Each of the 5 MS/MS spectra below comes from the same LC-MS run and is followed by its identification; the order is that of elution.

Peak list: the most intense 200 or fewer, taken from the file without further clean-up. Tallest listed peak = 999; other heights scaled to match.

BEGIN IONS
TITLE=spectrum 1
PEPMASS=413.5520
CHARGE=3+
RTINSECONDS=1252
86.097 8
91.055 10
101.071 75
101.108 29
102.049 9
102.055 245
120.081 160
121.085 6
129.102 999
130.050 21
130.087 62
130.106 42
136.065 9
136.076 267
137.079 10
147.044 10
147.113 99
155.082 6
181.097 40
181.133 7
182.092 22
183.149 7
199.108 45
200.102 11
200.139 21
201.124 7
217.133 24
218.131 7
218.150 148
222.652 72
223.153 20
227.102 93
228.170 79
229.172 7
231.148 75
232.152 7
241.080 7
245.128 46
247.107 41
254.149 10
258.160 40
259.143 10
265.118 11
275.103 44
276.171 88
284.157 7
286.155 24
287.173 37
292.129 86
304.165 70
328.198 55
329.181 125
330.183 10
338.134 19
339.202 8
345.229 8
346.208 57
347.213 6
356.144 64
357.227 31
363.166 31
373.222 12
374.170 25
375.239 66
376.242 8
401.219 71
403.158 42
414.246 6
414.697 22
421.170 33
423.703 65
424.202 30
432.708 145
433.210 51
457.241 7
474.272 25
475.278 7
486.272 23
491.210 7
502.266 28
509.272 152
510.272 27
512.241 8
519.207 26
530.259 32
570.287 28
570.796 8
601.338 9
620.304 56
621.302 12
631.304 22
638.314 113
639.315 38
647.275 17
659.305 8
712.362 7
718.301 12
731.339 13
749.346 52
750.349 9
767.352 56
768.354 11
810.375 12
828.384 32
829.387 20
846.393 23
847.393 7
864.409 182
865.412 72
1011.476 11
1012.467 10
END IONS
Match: VKFPEEYQAK, probability 0.99
Chemical formula: C58H87N13O17
Precursor mass error: -0.1 ppm
Measured neutral mass: 1237.634 Da
Fragment annotation:
* 147.113 = y1
* 218.150 = y2
* 346.208 = y3
* 509.272 = y4
* 638.314 = y5
* 767.352 = y6
* 864.409 = y7
* 432.708 = y7²⁺
* 1011.476 = y8
* 570.287 = y9²⁺
* 228.170 = b2
* 375.239 = b3
* 601.338 = b5
* 129.102 = y1-H2O
* 130.087 = y1-NH3
* 200.139 = y2-H2O
* 201.124 = y2-NH3
* 328.198 = y3-H2O
* 329.181 = y3-NH3
* 620.304 = y5-H2O
* 749.346 = y6-H2O
* 846.393 = y7-H2O
* 423.703 = y7-H2O²⁺
* 357.227 = b3-H2O
* 712.362 = b6-H2O
* 199.108 = int PE-CO
* 200.102 = int QA
* 217.133 = int FP-CO
* 227.102 = int PE
* 245.128 = int FP
* 276.171 = int KF
* 292.129 = int YQ
* 338.134 = int PEE-H2O
* 356.144 = int PEE
* 363.166 = int YQA
* 373.222 = int KFP
* 374.170 = int FPE
* 403.158 = int EYQ-H2O
* 421.170 = int EYQ
* 502.266 = int KFPE
* 519.207 = int PEEY
* 718.301 = int PEEYQA
* 101.071 = imm Q
* 101.108 = imm K
* 102.055 = imm E
* 120.081 = imm F
* 136.076 = imm Y
* 121.085 = imm F 13C
* 130.106 = y1-H2O 13C
* 137.079 = imm Y 13C
* 229.172 = b2 13C
* 330.183 = y3-NH3 13C
* 347.213 = y3 13C
* 376.242 = b3 13C
* 424.202 = y7-H2O²⁺ 13C
* 433.210 = y7²⁺ 13C
* 510.272 = y4 13C
* 621.302 = y5-H2O 13C
* 639.315 = y5 13C
* 750.349 = y6-H2O 13C
* 768.354 = y6 13C
* 847.393 = y7-H2O 13C
* 865.412 = y7 13C

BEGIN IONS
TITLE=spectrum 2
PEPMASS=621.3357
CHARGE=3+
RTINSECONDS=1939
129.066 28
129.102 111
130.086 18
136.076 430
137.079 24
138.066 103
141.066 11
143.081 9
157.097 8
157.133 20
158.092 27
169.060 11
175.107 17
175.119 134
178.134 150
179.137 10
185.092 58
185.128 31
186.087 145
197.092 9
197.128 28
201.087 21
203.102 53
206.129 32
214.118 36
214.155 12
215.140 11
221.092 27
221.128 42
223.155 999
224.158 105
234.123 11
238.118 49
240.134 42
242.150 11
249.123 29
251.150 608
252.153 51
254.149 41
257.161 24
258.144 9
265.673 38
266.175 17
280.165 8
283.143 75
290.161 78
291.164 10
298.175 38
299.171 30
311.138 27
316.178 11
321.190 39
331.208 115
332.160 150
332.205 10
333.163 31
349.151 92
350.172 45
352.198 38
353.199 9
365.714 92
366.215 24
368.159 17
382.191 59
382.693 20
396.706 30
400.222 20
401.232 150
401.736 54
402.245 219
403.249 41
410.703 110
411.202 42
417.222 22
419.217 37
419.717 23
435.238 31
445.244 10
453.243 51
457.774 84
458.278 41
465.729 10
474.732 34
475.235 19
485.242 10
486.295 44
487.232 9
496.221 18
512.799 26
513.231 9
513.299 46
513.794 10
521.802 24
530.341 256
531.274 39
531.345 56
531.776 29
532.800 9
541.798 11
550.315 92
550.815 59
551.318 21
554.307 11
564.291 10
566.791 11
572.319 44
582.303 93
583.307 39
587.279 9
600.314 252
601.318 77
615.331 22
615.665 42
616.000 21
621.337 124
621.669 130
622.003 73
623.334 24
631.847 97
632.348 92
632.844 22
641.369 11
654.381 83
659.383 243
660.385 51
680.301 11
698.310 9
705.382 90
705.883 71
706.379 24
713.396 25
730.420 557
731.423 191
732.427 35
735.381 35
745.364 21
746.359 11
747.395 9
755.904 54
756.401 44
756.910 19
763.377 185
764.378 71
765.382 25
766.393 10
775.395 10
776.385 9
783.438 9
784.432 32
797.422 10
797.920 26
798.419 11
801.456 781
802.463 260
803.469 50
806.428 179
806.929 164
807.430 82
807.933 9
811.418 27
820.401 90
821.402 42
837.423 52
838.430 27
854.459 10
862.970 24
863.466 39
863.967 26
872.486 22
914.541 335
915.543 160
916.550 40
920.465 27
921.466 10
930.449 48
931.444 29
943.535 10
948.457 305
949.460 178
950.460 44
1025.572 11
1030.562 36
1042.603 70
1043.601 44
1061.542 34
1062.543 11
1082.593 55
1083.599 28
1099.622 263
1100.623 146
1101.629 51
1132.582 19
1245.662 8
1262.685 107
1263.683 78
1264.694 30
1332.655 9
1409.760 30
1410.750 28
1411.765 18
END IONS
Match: HITTFYGQLAAEKAGVR, probability 0.99
Chemical formula: C84H132N24O24
Precursor mass error: +0.3 ppm
Measured neutral mass: 1860.985 Da
Fragment annotation:
* 175.119 = y1
* 331.208 = y3
* 402.245 = y4
* 530.341 = y5
* 265.673 = y5²⁺
* 659.383 = y6
* 730.420 = y7
* 365.714 = y7²⁺
* 801.456 = y8
* 401.232 = y8²⁺
* 914.541 = y9
* 457.774 = y9²⁺
* 1042.603 = y10
* 521.802 = y10²⁺
* 1099.622 = y11
* 550.315 = y11²⁺
* 1262.685 = y12
* 631.847 = y12²⁺
* 1409.760 = y13
* 705.382 = y13²⁺
* 755.904 = y14²⁺
* 806.428 = y15²⁺
* 862.970 = y16²⁺
* 251.150 = b2
* 352.198 = b3
* 453.243 = b4
* 600.314 = b5
* 763.377 = b6
* 382.191 = b6²⁺
* 820.401 = b7
* 410.703 = b7²⁺
* 948.457 = b8
* 474.732 = b8²⁺
* 1061.542 = b9
* 531.274 = b9²⁺
* 1132.582 = b10
* 566.791 = b10²⁺
* 1332.655 = b12
* 158.092 = y1-NH3
* 257.161 = y2-NH3
* 641.369 = y6-H2O
* 321.190 = y6-H2O²⁺
* 713.396 = y7-NH3
* 784.432 = y8-NH3
* 1025.572 = y10-NH3
* 512.799 = y10-H2O²⁺
* 1082.593 = y11-NH3
* 541.798 = y11-NH3²⁺
* 1245.662 = y12-NH3
* 623.334 = y12-NH3²⁺
* 747.395 = y14-NH3²⁺
* 797.422 = y15-H2O²⁺
* 797.920 = y15-NH3²⁺
* 854.459 = y16-NH3²⁺
* 435.238 = b4-H2O
* 582.303 = b5-H2O
* 745.364 = b6-H2O
* 930.449 = b8-H2O
* 465.729 = b8-H2O²⁺
* 223.155 = a2
* 572.319 = a5
* 735.381 = a6
* 920.465 = a8
* 615.331 = p-H2O³⁺
* 615.665 = p-NH3³⁺
* 621.337 = p³⁺
* 129.066 = int AG
* 129.102 = int GV-CO
* 143.081 = int AA
* 157.097 = int GV
* 157.133 = int LA-CO
* 175.107 = int TT-CO
* 185.092 = int TT-H2O
* 185.128 = int LA
* 186.087 = int GQ
* 197.128 = int IT-H2O
* 201.087 = int AE
* 203.102 = int TT
* 214.155 = int QL-CO
* 215.140 = int IT
* 221.092 = int YG
* 221.128 = int TF-CO
* 240.134 = int EK-H2O
* 242.150 = int QL
* 249.123 = int TF
* 258.144 = int EK
* 283.143 = int FY-CO
* 299.171 = int GQL
* 311.138 = int FY
* 332.160 = int TTF-H2O
* 349.151 = int YGQ
* 350.172 = int TTF
* 368.159 = int FYG
* 400.222 = int AAEK
* 496.221 = int FYGQ
* 513.231 = int TTFY
* 136.076 = imm Y
* 137.079 = imm Y 13C
* 224.158 = a2 13C
* 252.153 = b2 13C
* 266.175 = y5²⁺ 13C
* 333.163 = int TTF-H2O 13C
* 353.199 = b3 13C
* 366.215 = y7²⁺ 13C
* 382.693 = b6²⁺ 13C
* 401.736 = y8²⁺ 13C
* 403.249 = y4 13C
* 411.202 = b7²⁺ 13C
* 458.278 = y9²⁺ 13C
* 475.235 = b8²⁺ 13C
* 531.345 = y5 13C
* 531.776 = b9²⁺ 13C
* 550.815 = y11²⁺ 13C
* 551.318 = y11²⁺ 13C2
* 583.307 = b5-H2O 13C
* 601.318 = b5 13C
* 616.000 = p-NH3³⁺ 13C
* 621.669 = p³⁺ 13C
* 622.003 = p³⁺ 13C2
* 632.348 = y12²⁺ 13C
* 632.844 = y12²⁺ 13C2
* 660.385 = y6 13C
* 705.883 = y13²⁺ 13C
* 706.379 = y13²⁺ 13C2
* 731.423 = y7 13C
* 732.427 = y7 13C2
* 756.401 = y14²⁺ 13C
* 764.378 = b6 13C
* 765.382 = b6 13C2
* 798.419 = y15-NH3²⁺ 13C
* 802.463 = y8 13C
* 803.469 = y8 13C2
* 806.929 = y15²⁺ 13C
* 807.430 = y15²⁺ 13C2
* 807.933 = y15²⁺ 13C3
* 821.402 = b7 13C
* 863.466 = y16²⁺ 13C
* 863.967 = y16²⁺ 13C2
* 915.543 = y9 13C
* 916.550 = y9 13C2
* 921.466 = a8 13C
* 931.444 = b8-H2O 13C
* 949.460 = b8 13C
* 950.460 = b8 13C2
* 1043.601 = y10 13C
* 1062.543 = b9 13C
* 1083.599 = y11-NH3 13C
* 1100.623 = y11 13C
* 1101.629 = y11 13C2
* 1263.683 = y12 13C
* 1264.694 = y12 13C2

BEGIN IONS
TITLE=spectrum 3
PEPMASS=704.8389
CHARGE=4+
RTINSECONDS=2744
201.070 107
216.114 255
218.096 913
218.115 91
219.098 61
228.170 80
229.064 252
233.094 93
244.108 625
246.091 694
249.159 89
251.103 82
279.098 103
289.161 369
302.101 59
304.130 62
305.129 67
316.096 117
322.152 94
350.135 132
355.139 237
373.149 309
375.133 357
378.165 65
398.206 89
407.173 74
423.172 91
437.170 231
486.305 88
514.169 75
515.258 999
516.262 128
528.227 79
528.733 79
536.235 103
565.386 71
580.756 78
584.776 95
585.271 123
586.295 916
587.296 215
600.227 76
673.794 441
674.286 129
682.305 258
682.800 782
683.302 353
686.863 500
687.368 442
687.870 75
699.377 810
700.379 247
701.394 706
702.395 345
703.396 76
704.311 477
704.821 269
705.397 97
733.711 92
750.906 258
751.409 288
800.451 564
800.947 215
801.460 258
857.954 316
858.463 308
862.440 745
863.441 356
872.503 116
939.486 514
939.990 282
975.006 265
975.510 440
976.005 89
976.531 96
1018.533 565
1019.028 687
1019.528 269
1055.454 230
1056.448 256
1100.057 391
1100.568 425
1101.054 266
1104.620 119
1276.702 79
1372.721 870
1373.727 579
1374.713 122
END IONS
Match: NMEGWYSAYDVKPGDKLYIAPENR, probability 0.99
Chemical formula: C127H186N32O39S
Precursor mass error: -0.4 ppm
Measured neutral mass: 2815.326 Da
Fragment annotation:
* 289.161 = y2
* 515.258 = y4
* 586.295 = y5
* 699.377 = y6
* 862.440 = y7
* 975.510 = y8
* 1372.721 = y12
* 686.863 = y12²⁺
* 750.906 = y13²⁺
* 800.451 = y14²⁺
* 857.954 = y15²⁺
* 939.486 = y16²⁺
* 975.006 = y17²⁺
* 1018.533 = y18²⁺
* 1100.057 = y19²⁺
* 733.711 = y19³⁺
* 246.091 = b2
* 375.133 = b3
* 229.064 = b2-NH3
* 600.227 = b5-H2O
* 218.096 = a2
* 216.114 = int GW-CO
* 228.170 = int VK
* 233.094 = int YS-H2O
* 244.108 = int GW
* 251.103 = int YS
* 279.098 = int YD
* 350.135 = int AYD
* 355.139 = int EGW-H2O
* 373.149 = int EGW
* 378.165 = int YDV
* 398.206 = int KPGD
* 407.173 = int GWY
* 437.170 = int SAYD
* 219.098 = a2 13C
* 516.262 = y4 13C
* 587.296 = y5 13C
* 687.368 = y12²⁺ 13C
* 687.870 = y12²⁺ 13C2
* 700.379 = y6 13C
* 751.409 = y13²⁺ 13C
* 800.947 = y14²⁺ 13C
* 858.463 = y15²⁺ 13C
* 863.441 = y7 13C
* 939.990 = y16²⁺ 13C
* 1019.028 = y18²⁺ 13C
* 1019.528 = y18²⁺ 13C2
* 1100.568 = y19²⁺ 13C
* 1373.727 = y12 13C

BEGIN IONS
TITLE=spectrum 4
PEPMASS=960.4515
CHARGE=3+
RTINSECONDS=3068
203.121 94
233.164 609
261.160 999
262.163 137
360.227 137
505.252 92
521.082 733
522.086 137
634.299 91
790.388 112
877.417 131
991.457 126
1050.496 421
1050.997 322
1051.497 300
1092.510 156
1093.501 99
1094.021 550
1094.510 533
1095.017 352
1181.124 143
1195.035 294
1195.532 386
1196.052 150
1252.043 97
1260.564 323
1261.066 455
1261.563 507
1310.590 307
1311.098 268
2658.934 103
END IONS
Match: LFVMSDSPPERDVQWTNSGVEGSWR, probability 0.90
Chemical formula: C126H187N35O41S
Precursor mass error: -0.6 ppm
Measured neutral mass: 2878.333 Da
Fragment annotation:
* 505.252 = y4
* 634.299 = y5
* 790.388 = y7
* 991.457 = y9
* 1092.510 = y10
* 1050.496 = y18²⁺
* 1094.021 = y19²⁺
* 1195.035 = y21²⁺
* 1260.564 = y22²⁺
* 261.160 = b2
* 360.227 = b3
* 877.417 = b8
* 1252.043 = y22-NH3²⁺
* 233.164 = a2
* 262.163 = b2 13C
* 1050.997 = y18²⁺ 13C
* 1051.497 = y18²⁺ 13C2
* 1195.532 = y21²⁺ 13C
* 1261.066 = y22²⁺ 13C
* 1261.563 = y22²⁺ 13C2

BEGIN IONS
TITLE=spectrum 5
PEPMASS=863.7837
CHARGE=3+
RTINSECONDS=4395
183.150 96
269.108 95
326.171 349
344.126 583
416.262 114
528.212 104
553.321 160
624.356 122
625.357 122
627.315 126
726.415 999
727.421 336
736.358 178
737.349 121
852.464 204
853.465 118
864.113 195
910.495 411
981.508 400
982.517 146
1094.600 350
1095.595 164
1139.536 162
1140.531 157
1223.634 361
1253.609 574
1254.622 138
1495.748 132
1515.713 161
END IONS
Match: RLDLLDPSPMDIEIEDIAHGLAR, probability 0.90
Chemical formula: C112H185N31O37S
Precursor mass error: +0.9 ppm
Measured neutral mass: 2588.329 Da
Fragment annotation:
* 416.262 = y4
* 553.321 = y5
* 624.356 = y6
* 852.464 = y8
* 981.508 = y9
* 1094.600 = y10
* 1223.634 = y11
* 726.415 = b6
* 910.495 = b8
* 1253.609 = b11
* 627.315 = b11²⁺
* 1495.748 = b13
* 326.171 = int LDP
* 344.126 = int PMD
* 528.212 = int PSPMD
* 727.421 = b6 13C
* 853.465 = y8 13C
* 982.517 = y9 13C
* 1095.595 = y10 13C
* 1254.622 = b11 13C

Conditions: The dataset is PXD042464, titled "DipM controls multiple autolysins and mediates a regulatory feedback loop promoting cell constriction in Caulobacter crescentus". Biological source: Caulobacter vibrioides. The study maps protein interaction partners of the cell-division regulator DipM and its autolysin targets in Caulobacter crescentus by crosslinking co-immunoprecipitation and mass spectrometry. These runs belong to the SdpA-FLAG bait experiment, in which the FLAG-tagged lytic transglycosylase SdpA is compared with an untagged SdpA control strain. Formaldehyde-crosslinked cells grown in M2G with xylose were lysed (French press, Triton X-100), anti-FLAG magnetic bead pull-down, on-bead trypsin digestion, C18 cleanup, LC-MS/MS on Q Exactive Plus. Conditions of this sample: strain: NA1000 derivative; material: cells; extract: anti-FLAG co-immunoprecipitation after formaldehyde crosslinking. The protease here was trypsin. The spectra come from Q Exactive Plus, and fragmentation was by HCD.